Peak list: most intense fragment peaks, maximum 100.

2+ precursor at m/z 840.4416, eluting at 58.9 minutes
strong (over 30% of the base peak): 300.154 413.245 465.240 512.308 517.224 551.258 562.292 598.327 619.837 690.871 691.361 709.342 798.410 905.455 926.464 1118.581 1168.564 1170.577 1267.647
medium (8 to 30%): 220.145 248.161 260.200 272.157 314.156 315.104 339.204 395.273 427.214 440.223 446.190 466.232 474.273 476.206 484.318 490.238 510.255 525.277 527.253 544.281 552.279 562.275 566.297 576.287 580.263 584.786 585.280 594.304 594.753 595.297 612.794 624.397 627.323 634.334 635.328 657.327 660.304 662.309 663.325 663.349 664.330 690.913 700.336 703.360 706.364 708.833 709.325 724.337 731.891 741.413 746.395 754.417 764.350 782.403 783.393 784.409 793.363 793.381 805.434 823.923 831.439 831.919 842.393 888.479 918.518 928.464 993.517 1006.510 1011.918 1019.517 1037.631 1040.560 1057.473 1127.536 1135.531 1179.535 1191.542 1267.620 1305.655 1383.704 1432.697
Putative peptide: AEVLVNQGAHVDAQTK
Conf.: 98%
Monoisotopic mass: 1678.8638 Da
Precursor mass error: +2.9 ppm
Share of listed intensity explained: 31%
Cleavages seen: 8 of 15
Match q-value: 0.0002
Source protein: Ankyrin-3 (ANK3, Q12955)
Organism: Homo sapiens
Observed mass: 1678.869 Da
Peptide ends: one end was not made by the enzyme
Stretches of unproven order: A1-V3, N6-Q7, G8-A9, D12-Q14, T15-K16
Labelled peaks: y2 248.161, a3 272.157, b3 300.154, b4 413.245, b5 512.308, y5-H2O 544.281, y5 562.275, y11-NH3^2 576.287, y11^2 584.786, y12^2 634.334, y13^2 690.871, y14-NH3^2 731.891, b7 754.417, y7 798.410, prec-H2O^2 831.439, prec-NH3^2 831.919, y9 926.464, b10 1019.517, b11 1118.581, y11 1168.564, y12 1267.647, b14 1432.697

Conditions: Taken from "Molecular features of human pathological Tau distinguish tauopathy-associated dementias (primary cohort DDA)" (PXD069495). Organism: Homo sapiens. Sample conditions: material: cerebral cortex; clinical group: Alzheimer disease; extract: sarkosyl-insoluble fraction. Enzyme used for proteolysis: trypsin. Which instrument? timsTOF Pro.